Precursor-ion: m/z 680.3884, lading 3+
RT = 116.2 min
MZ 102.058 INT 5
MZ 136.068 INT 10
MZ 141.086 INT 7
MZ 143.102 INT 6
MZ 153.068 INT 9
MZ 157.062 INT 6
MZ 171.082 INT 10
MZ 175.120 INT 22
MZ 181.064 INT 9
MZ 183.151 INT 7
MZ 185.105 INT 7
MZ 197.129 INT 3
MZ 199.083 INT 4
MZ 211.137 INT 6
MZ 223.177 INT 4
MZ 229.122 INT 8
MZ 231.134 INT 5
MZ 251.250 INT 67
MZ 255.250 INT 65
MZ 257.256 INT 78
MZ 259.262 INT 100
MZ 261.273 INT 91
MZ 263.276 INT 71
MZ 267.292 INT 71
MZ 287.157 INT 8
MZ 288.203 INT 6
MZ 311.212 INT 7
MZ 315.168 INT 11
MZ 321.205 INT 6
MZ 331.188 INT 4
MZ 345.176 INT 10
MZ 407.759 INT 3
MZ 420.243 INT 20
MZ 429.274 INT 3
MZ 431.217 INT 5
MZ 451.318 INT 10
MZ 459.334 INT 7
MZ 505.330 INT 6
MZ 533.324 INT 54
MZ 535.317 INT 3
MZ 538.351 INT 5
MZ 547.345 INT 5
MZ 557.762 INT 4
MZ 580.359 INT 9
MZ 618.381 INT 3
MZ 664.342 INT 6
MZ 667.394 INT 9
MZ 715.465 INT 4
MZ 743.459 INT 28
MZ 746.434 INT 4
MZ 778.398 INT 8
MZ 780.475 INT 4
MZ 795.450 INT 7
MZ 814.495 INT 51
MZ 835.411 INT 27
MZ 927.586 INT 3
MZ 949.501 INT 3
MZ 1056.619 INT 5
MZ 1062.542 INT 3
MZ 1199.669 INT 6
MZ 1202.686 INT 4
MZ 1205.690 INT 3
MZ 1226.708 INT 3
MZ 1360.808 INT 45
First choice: [TMTpro]-DIPLALESTNTEK[TMTpro] [99%]
PTMs: a TMTpro tag on the N-terminus and a TMTpro tag on K13
Chemical formula: C77[13C]14H153N17[15N]4O30
Mass error: -0.5 ppm
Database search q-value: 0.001
Measured neutral mass: 2038.143 Da
Order not shown by the fragments: P3-L4, S8-T9, N10-T11
What each peak is:
451.32 y1
580.36 y2
795.45 y4
420.24 b1
533.32 b2
743.46 b4
814.50 b5
927.59 b6
1056.62 b7
505.33 a2
715.47 a4

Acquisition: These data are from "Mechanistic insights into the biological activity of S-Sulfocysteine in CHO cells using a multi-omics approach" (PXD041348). The sample under study is from Cricetulus griseus. Enzyme: trypsin. Run on timsTOF Pro.